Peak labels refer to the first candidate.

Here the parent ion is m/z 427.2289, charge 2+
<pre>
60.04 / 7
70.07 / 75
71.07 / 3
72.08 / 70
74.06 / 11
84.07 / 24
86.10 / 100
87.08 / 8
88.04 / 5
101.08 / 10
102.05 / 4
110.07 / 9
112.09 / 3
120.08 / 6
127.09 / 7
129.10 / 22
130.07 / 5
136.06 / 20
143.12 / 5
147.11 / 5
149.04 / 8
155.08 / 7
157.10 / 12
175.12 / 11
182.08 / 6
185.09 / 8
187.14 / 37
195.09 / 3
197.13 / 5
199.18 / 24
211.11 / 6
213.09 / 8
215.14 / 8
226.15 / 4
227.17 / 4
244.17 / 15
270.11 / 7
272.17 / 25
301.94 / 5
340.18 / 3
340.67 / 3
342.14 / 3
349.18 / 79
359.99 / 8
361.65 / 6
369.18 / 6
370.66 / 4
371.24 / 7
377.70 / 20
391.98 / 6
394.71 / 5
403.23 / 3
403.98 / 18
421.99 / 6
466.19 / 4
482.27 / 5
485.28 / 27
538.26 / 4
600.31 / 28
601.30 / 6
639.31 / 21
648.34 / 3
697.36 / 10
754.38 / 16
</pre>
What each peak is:
mz,ion
175.12,y1+ +R
272.17,y2+ +P
371.24,y3+ +V
485.28,y4+ +N
600.31,y5+ +D
697.36,y6+ +P
349.18,y6++
754.38,y7+ +G
377.70,y7++
157.10,b2+ +VG
369.18,b4+ +PD
340.18,y6-H2O++
340.67,y6-NH3++
466.19,b5-NH3+
129.10,a2+
226.15,a3+
127.09,internal-GP-CO
155.08,internal-GP
185.09,internal-PD-CO
197.13,internal-VP
213.09,internal-PD
270.11,internal-GPD
72.08,V immonium
88.04,D immonium
112.09,R-NH3 immonium
Best match: VGPDNVPR
Reliability: 99%
Alternatives: none close
Mods: none
Elemental formula: C36H60N12O12
Theoretical neutral mass: 852.4454 Da
Precursor mass error: -2.5 ppm
Share of listed intensity explained: 44%
Bonds covered: 7 of 7
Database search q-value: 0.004
Peptide ends: one end was not made by the enzyme

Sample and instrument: Derived from Mus musculus. Recorded for this sample: strain: C57BL/6N; material: colonic mucus, MUC2 gel band; genotype: wild type. Protease: trypsin. Instrument = Q Exactive HF.